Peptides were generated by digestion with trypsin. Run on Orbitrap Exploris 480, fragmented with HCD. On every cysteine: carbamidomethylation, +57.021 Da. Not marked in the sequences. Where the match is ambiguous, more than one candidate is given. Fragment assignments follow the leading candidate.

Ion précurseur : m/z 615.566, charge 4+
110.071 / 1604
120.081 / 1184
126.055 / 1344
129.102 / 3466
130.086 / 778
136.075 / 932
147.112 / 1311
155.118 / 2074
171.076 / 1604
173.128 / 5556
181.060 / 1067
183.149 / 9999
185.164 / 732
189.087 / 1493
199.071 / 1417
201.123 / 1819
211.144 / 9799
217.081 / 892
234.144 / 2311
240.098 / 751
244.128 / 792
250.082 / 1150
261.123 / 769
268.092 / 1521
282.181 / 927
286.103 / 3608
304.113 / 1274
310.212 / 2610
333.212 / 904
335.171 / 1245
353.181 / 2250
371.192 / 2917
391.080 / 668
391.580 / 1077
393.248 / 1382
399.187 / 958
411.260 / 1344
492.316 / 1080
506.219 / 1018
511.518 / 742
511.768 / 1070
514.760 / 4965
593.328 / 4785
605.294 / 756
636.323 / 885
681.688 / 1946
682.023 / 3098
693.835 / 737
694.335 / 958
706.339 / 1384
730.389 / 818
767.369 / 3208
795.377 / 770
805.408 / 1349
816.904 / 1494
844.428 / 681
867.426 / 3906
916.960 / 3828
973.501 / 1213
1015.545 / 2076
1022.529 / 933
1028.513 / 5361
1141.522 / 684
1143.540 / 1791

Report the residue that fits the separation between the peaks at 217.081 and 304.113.
The gap amounts to 87.032; the matching residue is serine (S) at residue mass 87.032.

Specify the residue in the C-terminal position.
K, lysine.

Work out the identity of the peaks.
110.071 (imm(H)), 120.081 (imm(F)), 129.102 (y1-H2O), 130.086 (y1-NH3), 136.075 (imm(Y)), 147.112 (y1), 173.128 (int. SI-CO), 183.149 (int. IP-CO), 189.087 (a2), 199.071 (b2-H2O), 201.123 (int. SI), 211.144 (int. IP), 217.081 (b2), 234.144 (y2), 244.128 (int. DK), 261.123 (int. PY), 286.103 (b3-H2O), 304.113 (b3), 310.212 (int. PLV), 333.212 (y3), 399.187 (b4-H2O), 411.260 (int. SIPL), 514.760 (y9++), 593.328 (y5), 636.323 (y11++), 681.688 (y18+++), 682.023 (y18+++ M+1), 693.835 (y12++), 694.335 (y12++ M+1), 730.389 (y6), 767.369 (y13++), 816.904 (y14++), 844.428 (y7), 867.426 (y15++), 916.960 (y16++), 973.501 (y17++), 1028.513 (y9), 1143.540 (y10)

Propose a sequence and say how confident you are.
ESSIPLVTVFDKDPSNHPYVSK [99%]

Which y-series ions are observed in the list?
y1, y2, y3, y5, y6, y7, y9, y10, y11, y12, y13, y14, y15, y16, y17 and y18.

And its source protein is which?
Protein disulfide-isomerase (DARMORV10_C06P51610.1, A0A816QXG9, Brassica napus), residues 240 to 261 (not unique: other genes encoding it, 2).